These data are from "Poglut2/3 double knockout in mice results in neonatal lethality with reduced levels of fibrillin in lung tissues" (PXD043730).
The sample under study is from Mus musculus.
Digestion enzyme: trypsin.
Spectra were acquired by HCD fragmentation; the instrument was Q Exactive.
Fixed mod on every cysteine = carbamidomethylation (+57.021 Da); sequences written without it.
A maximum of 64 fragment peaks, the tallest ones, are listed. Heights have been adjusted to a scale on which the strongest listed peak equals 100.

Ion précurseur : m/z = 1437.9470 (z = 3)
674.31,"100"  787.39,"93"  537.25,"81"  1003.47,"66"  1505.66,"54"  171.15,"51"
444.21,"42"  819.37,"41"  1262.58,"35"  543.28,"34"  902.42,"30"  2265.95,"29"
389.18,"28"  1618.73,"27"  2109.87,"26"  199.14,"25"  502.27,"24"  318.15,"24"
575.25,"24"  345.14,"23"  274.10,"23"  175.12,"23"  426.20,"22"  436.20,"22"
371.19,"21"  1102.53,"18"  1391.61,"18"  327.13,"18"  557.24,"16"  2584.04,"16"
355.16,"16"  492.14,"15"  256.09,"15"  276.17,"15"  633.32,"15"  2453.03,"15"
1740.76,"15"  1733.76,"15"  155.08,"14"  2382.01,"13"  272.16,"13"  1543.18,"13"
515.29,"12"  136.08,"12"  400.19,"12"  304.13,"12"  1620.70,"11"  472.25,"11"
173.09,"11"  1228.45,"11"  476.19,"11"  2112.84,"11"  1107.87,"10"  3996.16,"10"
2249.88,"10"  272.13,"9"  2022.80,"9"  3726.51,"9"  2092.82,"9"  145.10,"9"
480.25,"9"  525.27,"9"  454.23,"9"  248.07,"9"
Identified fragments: 175.12: y1 +R | 276.17: y2 +T | 436.20: y3 +C | 537.25: y4 +T | 787.39: y6 +LH | 902.42: y7 +D | 1003.47: y8 +T | 1102.53: y9 +V | 1262.58: y10 +C | 1391.61: y11 +E | 1505.66: y12 +N | 1618.73: y13 +I | 1733.76: y14 +D | 2109.87: y17 +SCE | 2265.95: y19 +GV | 199.14: b2 +VV | 371.19: b4 +GD | 472.25: b5 +T | 543.28: b6 +A | 2092.82: y17-NH3 | 454.23: b5-H2O | 525.27: b6-H2O | 171.15: a2 | 515.29: a6 | 145.10: int TA-CO | 155.08: int PG | 173.09: int TA | 248.07: int CS | 256.09: int GDT-H2O | 272.13: int VGD | 274.10: int GDT | 304.13: int TAM | 318.15: int PGY | 345.14: int GDTA | 389.18: int PGYA | 492.14: int SCED | 502.27: int PGYAI | 136.08: imm. Y
ID: VVGDTAMCSCFPGYAIMADGVSCEDINECVTDLHTCTR
Match confidence: near certain, 99%
Modifications: only the fixed ones
Molecular formula: C175H275N49O64S7
Error: +8.7 ppm
Share of listed intensity explained: 66%
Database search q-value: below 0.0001
Order not fixed by the main ion series: G3-D4, M7-D19, G20-V21, S22-E24, L33-H34